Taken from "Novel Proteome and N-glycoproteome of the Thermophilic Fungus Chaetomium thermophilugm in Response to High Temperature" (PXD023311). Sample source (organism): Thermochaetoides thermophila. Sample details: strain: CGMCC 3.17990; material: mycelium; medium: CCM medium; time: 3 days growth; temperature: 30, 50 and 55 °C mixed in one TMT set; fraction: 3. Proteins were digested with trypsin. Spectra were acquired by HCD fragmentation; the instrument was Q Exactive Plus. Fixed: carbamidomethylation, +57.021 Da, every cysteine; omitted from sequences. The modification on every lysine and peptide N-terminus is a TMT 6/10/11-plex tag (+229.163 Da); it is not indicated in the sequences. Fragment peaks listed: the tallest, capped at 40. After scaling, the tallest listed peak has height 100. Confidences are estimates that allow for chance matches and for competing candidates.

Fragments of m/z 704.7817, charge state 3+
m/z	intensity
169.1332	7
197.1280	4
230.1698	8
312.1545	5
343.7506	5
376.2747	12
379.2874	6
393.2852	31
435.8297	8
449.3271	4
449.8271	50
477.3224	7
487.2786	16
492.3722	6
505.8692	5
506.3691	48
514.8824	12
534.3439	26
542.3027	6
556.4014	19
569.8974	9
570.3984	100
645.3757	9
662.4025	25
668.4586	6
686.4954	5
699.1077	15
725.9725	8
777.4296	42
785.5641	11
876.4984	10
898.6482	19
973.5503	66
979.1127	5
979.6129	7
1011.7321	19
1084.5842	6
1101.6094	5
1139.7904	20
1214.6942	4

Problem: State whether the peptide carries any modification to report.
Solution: No, there is none to report.

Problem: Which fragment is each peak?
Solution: 169.1332 int(PV-CO), 197.1280 int(PV), 230.1698 cleaved tag, 312.1545 int(PVD), 343.7506 b2^2, 376.2747 y1, 393.2852 b3^2, 449.8271 b4^2, 477.3224 y2, 487.2786 y7^2, 506.3691 b5^2, 534.3439 y3, 542.3027 y8-H2O^2, 570.3984 b6^2, 645.3757 y4-NH3, 662.4025 y4, 668.4586 b8^2, 686.4954 b2, 699.1077 parent-NH3^3, 725.9725 b9^2, 777.4296 y5, 785.5641 b3, 876.4984 y6, 898.6482 b4, 973.5503 y7, 1011.7321 b5, 1084.5842 y8-NH3, 1101.6094 y8, 1139.7904 b6, 1214.6942 y9

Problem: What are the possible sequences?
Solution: KVVIIQPVDQGTK
Assignment confidence: 0.99

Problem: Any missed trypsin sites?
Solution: The number of missed sites is 1: after K1.

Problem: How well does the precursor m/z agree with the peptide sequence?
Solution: The m/z should be 704.7835 in theory, so the error is -2.5 ppm.